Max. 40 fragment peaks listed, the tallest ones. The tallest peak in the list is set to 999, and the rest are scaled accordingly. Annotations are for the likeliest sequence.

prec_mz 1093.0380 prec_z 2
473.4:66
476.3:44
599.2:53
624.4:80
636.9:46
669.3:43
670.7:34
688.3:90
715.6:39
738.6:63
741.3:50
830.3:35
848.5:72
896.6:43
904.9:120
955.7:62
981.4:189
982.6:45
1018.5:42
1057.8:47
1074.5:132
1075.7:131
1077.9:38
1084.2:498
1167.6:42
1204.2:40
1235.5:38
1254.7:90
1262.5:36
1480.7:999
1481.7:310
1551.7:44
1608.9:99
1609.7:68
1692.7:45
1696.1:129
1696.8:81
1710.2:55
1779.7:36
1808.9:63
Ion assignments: {"476.3": "y4", "738.6": "y6 +YV", "981.4": "y9 +GSV", "1167.6": "y11 +GE", "1254.7": "y12 +S", "1480.7": "y14 +PE", "741.3": "y14 2+", "1551.7": "y15 +A", "1608.9": "y16 +G", "1696.1": "y17 +S", "848.5": "y17 2+", "1808.9": "y18 +I", "904.9": "y18 2+", "955.7": "y19 2+ +T", "1018.5": "b10", "1710.2": "b17", "473.4": "b4-NH3", "688.3": "b7-NH3", "1057.8": "b11-H2O", "1084.2": "prec-H2O 2+", "1481.7": "y14 iso1"}
Top candidate: QFTISGAPESGEGSVYVSEIK (confidence 0.99)
Modifications: none; Molecular formula: C96H149N23O35; Error: +1.3 ppm; Intensity explained: 75%; Bonds covered: 11 of 20; Taxon: Butyrivibrio fibrisolvens; Order taken from the database: Q1-F2, P8-E9, G11-E12, G13-V15, Y16-V17, S18-K21

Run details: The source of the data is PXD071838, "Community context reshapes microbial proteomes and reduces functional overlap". Digestion enzyme: trypsin. Fragmentation was carried out by CID. Low-resolution MS/MS; allow 0.5 m/z on fragment masses.